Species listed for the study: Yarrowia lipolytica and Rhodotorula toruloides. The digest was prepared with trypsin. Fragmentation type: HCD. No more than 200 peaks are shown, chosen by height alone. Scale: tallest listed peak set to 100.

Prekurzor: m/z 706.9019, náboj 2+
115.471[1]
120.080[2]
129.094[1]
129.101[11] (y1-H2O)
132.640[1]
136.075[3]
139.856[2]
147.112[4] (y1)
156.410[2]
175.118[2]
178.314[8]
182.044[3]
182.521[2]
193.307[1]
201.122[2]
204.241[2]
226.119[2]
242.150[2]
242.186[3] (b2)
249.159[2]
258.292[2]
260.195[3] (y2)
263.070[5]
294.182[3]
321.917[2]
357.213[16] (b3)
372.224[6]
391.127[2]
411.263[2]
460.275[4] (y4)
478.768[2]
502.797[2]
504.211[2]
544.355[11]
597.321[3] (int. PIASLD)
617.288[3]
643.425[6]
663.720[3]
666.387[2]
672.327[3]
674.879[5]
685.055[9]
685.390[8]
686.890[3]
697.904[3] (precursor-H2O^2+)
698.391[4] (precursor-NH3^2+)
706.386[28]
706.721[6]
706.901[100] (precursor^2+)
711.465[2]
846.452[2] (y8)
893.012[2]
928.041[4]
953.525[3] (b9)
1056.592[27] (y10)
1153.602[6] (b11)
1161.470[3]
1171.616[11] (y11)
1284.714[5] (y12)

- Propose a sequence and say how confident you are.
  KLDPIASLDAELK [confident, 99%]

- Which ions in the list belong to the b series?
  b2, b3, b9 and b11.